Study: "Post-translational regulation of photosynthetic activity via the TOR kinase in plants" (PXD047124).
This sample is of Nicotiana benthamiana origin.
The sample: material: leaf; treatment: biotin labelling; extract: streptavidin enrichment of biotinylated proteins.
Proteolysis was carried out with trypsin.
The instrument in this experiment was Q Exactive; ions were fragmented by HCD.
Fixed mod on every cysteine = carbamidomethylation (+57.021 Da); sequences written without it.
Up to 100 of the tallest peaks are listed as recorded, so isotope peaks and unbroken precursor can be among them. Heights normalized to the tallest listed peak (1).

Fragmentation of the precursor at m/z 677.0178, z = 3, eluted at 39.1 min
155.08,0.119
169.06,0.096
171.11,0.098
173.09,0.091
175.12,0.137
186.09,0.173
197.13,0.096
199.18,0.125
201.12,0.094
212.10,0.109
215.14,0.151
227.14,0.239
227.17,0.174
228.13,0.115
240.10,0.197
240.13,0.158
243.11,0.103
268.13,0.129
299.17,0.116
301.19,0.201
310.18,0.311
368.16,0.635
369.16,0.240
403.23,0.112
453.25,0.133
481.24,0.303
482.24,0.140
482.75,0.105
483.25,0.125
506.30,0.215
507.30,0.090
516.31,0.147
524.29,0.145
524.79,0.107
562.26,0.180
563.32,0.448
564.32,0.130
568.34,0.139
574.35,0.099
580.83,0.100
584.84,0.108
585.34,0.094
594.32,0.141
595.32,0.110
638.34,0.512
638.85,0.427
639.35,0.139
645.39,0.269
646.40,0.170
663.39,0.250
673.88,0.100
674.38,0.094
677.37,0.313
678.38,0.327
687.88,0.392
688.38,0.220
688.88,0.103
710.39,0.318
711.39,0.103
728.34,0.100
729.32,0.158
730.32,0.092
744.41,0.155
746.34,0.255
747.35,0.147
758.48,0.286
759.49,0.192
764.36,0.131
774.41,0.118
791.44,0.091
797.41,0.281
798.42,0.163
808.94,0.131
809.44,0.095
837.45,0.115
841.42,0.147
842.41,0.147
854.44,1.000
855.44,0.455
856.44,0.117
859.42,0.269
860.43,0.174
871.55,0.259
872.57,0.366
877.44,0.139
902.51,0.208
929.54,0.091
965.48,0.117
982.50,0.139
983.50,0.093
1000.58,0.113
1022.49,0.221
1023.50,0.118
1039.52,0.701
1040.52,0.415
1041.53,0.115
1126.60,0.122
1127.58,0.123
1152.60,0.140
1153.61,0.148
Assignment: ATQNFTTILGQGSFGPVYK
Est. probability: 99%
Elemental formula: C93H141N23O28 | Calculated mass: 2028.0316 Da | Matched intensity: 38% | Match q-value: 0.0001 | Observed mass: 2028.032 Da
Annotated peaks: 155.08 b2-H2O; 173.09 b2; 243.11 int GQG; 299.17 int LGQ; 310.18 y2; 506.30 y4; 507.30 y4 M+1; 562.26 b5; 563.32 y5; 564.32 y5 M+1; 710.39 y6; 711.39 y6 M+1; 746.34 b7-H2O; 747.35 b7-H2O M+1; 764.36 b7; 797.41 y7; 854.44 y8; 855.44 y8 M+1; 856.44 y8 M+2; 859.42 b8-H2O; 860.43 b8-H2O M+1; 877.44 b8; 965.48 y9-NH3; 982.50 y9; 1022.49 y10-NH3; 1023.50 y10-NH3 M+1; 1039.52 y10; 1040.52 y10 M+1; 1041.53 y10 M+2; 1152.60 y11; 1153.61 y11 M+1